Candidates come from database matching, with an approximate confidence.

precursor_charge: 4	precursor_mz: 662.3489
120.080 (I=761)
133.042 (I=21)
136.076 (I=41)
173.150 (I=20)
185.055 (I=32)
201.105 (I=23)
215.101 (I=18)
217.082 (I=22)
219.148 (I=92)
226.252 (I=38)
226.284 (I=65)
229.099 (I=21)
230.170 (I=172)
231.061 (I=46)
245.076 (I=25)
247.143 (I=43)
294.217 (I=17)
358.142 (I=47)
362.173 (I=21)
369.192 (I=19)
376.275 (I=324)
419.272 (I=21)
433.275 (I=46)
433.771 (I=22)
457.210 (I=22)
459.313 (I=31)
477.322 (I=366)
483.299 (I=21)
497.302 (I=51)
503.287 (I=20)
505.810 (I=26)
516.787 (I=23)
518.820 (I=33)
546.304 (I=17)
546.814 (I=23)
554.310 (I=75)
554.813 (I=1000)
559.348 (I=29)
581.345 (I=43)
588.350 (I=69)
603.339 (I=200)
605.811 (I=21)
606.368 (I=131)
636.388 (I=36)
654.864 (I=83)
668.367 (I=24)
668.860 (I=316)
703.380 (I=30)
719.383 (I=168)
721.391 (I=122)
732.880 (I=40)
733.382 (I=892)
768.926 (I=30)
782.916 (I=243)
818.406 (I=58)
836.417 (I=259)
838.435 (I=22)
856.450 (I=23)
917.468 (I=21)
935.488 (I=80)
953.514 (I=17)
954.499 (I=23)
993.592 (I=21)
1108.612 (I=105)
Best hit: (+229.16)-K(+229.16)FMQDPMEVFVDDETK(+229.16)
ID confidence: 0.99
Modifications: a TMT 6/10/11-plex tag on the N-terminus, a TMT 6/10/11-plex tag on K1 and a TMT 6/10/11-plex tag on K16
Theoretical neutral mass: 2645.3689 Da
Explained intensity: 85%
Source protein: ATP-dependent RNA helicase DDX39A (DDX39A, O00148)
Location: 240-255
Protein's organism: Homo sapiens
Measured neutral mass: 2645.366 Da
Order not fixed by the main ion series: F2-M3
Fragment assignments:
mz,ion
120.080,immonium F
201.105,internal-PM-CO
215.101,internal-VD
217.082,internal-DE-CO
219.148,internal-VF-CO
229.099,internal-PM
230.170,intact tag
231.061,internal-DD
245.076,internal-DE
247.143,internal-VF
294.217,b1++
358.142,internal-PME
362.173,internal-FVD
376.275,y1
433.275,b3++
457.210,internal-PMEV
459.313,y2-H2O
477.322,y2
497.302,b4++
546.304,b5-NH3++
554.813,b5++
588.350,y3-H2O
603.339,b6++
606.368,y3
668.860,b7++
703.380,y4-H2O
721.391,y4
733.382,b8++
782.916,b9++
818.406,y5-H2O
836.417,y5
856.450,b10++
917.468,y6-H2O
935.488,y6
954.499,b12-H2O++
993.592,b4
1108.612,b5

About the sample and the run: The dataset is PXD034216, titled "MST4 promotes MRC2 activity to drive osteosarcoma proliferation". In terms of species, the sample is from Homo sapiens. The sample: strain: SaOS-2; material: osteosarcoma cells; tmt mix: MST4 overexpression and empty vector control, three replicates each. Digestion was done with trypsin. Fragmentation by HCD; spectra measured on Orbitrap Fusion.